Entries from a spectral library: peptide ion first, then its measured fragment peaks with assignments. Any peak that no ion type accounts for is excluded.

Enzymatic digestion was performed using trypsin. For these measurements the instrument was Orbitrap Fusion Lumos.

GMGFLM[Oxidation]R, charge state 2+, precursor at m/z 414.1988
104.053 : 2 M immonium
120.081 : 10 F immonium
158.091 : 2 y1-NH3
161.074 : 31 a2
175.118 : 11 y1
189.069 : 10 b2
246.089 : 3 b3
258.155 : 6 y2-CH4SO
305.128 : 1 y2-NH3
318.180 : 3 internal-GFL
322.154 : 7 y2
371.239 : 17 y3-CH4SO
418.209 : 1 y3-NH3
435.237 : 17 y3
518.307 : 11 y4-CH4SO
575.328 : 100 y5-CH4SO
582.304 : 4 y4
639.327 : 28 y5
Match confidence: high

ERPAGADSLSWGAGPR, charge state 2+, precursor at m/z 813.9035
175.118 : 2 y1
226.117 : 2 internal-PAG
255.145 : 2 y2-NH3
269.124 : 10 b2-NH3
286.151 : 3 b2
312.165 : 3 y3-NH3
412.182 : 1 internal-PAGAD
697.324 : 6 b7
730.368 : 1 y7
930.479 : 10 y9
967.465 : 1 b10-NH3
1045.512 : 1 y10
1173.566 : 2 y12
1244.583 : 1 y13
1341.648 : 16 y14
1480.737 : 2 y15-NH3
1497.749 : 9 y15
1626.794 : 100 precursor
Match confidence: high

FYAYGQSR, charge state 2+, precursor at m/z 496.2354
120.081 : 41 F immonium
136.076 : 44 Y immonium
175.118 : 5 y1
207.113 : 5 internal-YA-CO
235.106 : 3 internal-YA
245.123 : 2 y2-NH3
283.144 : 61 a2
311.138 : 20 b2
382.175 : 3 b3
430.207 : 2 y4-NH3
447.232 : 16 y4
593.268 : 3 y5-NH3
610.293 : 30 y5
664.309 : 4 y6-NH3
681.330 : 100 y6
844.393 : 21 y7
Match confidence: high

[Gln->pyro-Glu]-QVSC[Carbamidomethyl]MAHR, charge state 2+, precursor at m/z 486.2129
110.071 : 36 H immonium
112.086 : 4 R-NH3 immonium
133.043 : 29 C(cam) immonium
158.091 : 5 y1-NH3
175.120 : 57 y1
183.112 : 56 a2
211.108 : 14 b2
220.073 : 6 internal-SC[Carbamidomethyl]-CO
248.070 : 17 internal-SC[Carbamidomethyl]
298.140 : 16 b3
312.177 : 39 y2
329.130 : 7 y5-NH3++
337.646 : 17 y5++
383.214 : 98 y3
440.161 : 9 b4-H2O
458.171 : 12 b4
477.212 : 8 precursor-H2O++
514.254 : 97 y4
674.289 : 34 y5
761.318 : 100 y6
797.305 : 6 b7
971.419 : 57 precursor
Match confidence: high

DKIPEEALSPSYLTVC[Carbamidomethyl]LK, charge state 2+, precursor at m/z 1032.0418
129.102 : 46 y1-H2O
147.113 : 10 y1
226.118 : 70 b2-H2O
227.102 : 49 b2-NH3
244.129 : 88 b2
260.196 : 17 y2
329.218 : 17 a3
339.202 : 48 b3-H2O
340.183 : 16 b3-NH3
348.154 : 9 internal-PSY
356.145 : 61 internal-PEE
357.212 : 100 b3
420.227 : 58 y3
427.181 : 68 internal-PEEA
461.239 : 11 internal-PSYL
519.295 : 29 y4
540.266 : 31 internal-PEEAL
562.287 : 10 internal-PSYLT
620.342 : 39 y5
627.296 : 26 internal-PEEALS
661.354 : 11 internal-PSYLTV
712.356 : 11 b6
733.427 : 27 y6
783.390 : 8 b7
983.513 : 17 b9
1149.587 : 7 b11-H2O
1280.690 : 34 y11
1351.723 : 30 y12
1480.771 : 7 y13
1706.862 : 82 y15
Match confidence: high

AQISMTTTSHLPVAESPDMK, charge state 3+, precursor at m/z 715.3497
104.053 : 4 M immonium
110.071 : 6 H immonium
129.102 : 5 y1-H2O
130.086 : 3 y1-NH3
147.113 : 6 y1
172.108 : 3 a2
183.076 : 32 b2-NH3
185.092 : 3 internal-SP
191.085 : 3 internal-SM-CO
197.128 : 3 internal-PV
200.103 : 73 b2
201.124 : 3 internal-IS
213.087 : 6 internal-PD
219.080 : 3 internal-SM
251.150 : 3 internal-HL
268.164 : 3 internal-PVA
278.153 : 24 y2
300.119 : 5 internal-SPD
313.186 : 6 b3
326.145 : 4 internal-TSH
338.182 : 3 internal-SHL
393.179 : 3 y3
397.208 : 3 internal-PVAE
427.192 : 3 internal-TTSH
472.223 : 3 y4-H2O
484.241 : 3 internal-PVAES
490.232 : 28 y4
577.264 : 21 y5
706.305 : 7 y6
777.343 : 17 y7
876.413 : 3 y8
955.456 : 7 y9-H2O
973.465 : 100 y9
1086.550 : 15 y10
1223.607 : 10 y11
1310.633 : 8 y12
1411.678 : 4 y13
1512.729 : 4 y14
1613.778 : 9 y15
1744.821 : 5 y16
1813.845 : 3 y17-H2O
1831.853 : 22 y17
2055.962 : 3 y19-NH3
Match confidence: high